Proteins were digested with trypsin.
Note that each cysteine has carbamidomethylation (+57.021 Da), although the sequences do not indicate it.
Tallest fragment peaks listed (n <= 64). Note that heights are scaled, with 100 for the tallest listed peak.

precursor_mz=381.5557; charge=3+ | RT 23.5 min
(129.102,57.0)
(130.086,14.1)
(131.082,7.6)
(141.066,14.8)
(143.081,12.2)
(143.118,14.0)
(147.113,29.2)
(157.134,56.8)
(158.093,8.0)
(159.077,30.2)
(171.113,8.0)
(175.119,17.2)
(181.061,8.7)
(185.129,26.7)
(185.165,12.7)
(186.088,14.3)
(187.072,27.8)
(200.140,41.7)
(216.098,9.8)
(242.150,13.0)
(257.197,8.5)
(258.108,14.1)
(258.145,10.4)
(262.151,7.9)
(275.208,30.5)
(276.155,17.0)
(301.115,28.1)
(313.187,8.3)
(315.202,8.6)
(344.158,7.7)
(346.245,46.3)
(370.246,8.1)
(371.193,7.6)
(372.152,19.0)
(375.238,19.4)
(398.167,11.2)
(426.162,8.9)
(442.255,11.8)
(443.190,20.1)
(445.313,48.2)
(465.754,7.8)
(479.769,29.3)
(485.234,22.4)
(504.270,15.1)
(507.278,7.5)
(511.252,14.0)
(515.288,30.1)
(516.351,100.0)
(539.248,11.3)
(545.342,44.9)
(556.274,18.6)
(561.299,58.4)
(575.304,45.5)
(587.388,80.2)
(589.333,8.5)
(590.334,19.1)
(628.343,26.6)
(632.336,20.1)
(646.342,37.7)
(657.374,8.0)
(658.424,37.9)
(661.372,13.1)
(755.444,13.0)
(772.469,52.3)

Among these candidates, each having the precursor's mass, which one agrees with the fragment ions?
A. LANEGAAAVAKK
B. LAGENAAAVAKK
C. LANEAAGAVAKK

Selected: B, LAGENAAAVAKK. Counting the matched b and y ions gives 12 for A, 15 for B and 8 for C.

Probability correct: 99%
Fragment matches: 129.10 [y1-H2O]; 130.09 [y1-NH3]; 143.08 [internal AA]; 143.12 [internal AV-CO]; 147.11 [y1]; 157.13 [a2]; 158.09 [internal NA-CO]; 159.08 [internal GE-CO]; 171.11 [internal AV]; 185.13 [b2]; 186.09 [internal NA]; 187.07 [internal GE]; 200.14 [internal AK]; 242.15 [b3]; 257.20 [y2-H2O]; 258.11 [internal AGE]; 275.21 [y2]; 301.12 [internal GEN]; 313.19 [internal AAAV]; 346.25 [y3]; 370.25 [internal AVAK]; 371.19 [b4]; 372.15 [internal AGEN]; 442.26 [y9-H2O²⁺]; 445.31 [y4]; 479.77 [y10²⁺]; 485.23 [b5]; 515.29 [y11²⁺]; 516.35 [y5]; 539.25 [b6-NH3]; 556.27 [b6]; 587.39 [y6]; 658.42 [y7]; 755.44 [y8-NH3]; 772.47 [y8]